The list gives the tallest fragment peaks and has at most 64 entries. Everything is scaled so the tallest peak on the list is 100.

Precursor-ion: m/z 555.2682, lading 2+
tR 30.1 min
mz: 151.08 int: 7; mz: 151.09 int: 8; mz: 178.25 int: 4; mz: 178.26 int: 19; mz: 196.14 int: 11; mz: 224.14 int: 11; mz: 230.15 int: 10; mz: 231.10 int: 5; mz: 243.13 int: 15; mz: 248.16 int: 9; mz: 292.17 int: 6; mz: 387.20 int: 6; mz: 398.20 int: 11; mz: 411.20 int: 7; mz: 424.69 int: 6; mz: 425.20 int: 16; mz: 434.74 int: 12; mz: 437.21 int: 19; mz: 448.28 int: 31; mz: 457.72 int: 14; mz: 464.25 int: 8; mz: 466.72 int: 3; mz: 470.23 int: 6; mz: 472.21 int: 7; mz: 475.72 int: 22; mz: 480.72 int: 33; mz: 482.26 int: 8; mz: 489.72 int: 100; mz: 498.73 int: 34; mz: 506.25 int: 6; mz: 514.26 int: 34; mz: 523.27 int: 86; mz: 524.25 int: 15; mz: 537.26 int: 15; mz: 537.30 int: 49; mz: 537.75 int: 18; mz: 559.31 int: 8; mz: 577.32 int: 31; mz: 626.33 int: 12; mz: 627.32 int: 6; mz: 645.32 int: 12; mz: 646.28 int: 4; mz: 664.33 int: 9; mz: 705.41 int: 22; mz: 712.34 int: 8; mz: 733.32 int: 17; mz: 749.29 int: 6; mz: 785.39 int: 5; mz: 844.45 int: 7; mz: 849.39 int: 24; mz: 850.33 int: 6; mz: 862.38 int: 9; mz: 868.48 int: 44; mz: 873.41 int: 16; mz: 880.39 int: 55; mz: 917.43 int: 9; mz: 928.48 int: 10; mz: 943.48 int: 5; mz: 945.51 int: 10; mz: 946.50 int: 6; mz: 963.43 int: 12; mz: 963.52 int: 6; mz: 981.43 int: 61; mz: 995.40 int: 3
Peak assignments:
y3 +HEL	398.20
y5 +TM(+15.99)	646.28
y6 +S	733.32
y7 +F	880.39
y8 +T	981.43
b2 +KT	230.15
b4 +FS	464.25
b6 +TM(+15.99)	712.34
b7 +H	849.39
b7++	425.20
b8++ +E	489.72
y2-H2O	243.13
y7-H2O	862.38
y8-CH4SO	917.43
y8-H2O	963.43
b7-CH4SO	785.39
b8-H2O++	480.72
p-CH4SO++	523.27
Candidate: KTFSTM(+15.99)HEL [99%]
Modified residues: oxidation on M6
Precursor error: -0.4 ppm
Cleavages seen: 7 of 8
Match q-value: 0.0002
Measured neutral mass: 1108.522 Da
Stretches of unproven order: T5-M6
Probable co-eluting peptide: QLYKESLTK/2 at m/z 555.31, with y2 248.16, y4 448.28, y5 577.32, y6 705.41, y7 868.48, b8 963.52

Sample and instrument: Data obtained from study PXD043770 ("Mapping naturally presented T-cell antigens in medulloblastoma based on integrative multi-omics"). The sample was prepared from Homo sapiens. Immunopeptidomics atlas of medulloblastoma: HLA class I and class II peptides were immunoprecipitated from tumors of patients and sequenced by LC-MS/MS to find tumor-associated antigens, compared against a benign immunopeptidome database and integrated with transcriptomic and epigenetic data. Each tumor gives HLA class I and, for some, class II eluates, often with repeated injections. The sample: material: brain tumor tissue; clinical group: medulloblastoma; extract: HLA class I immunoprecipitation (W6/32). A protease was not used on the sample before the peptides were measured. Note that the data were acquired on Orbitrap Fusion Lumos with CID fragmentation.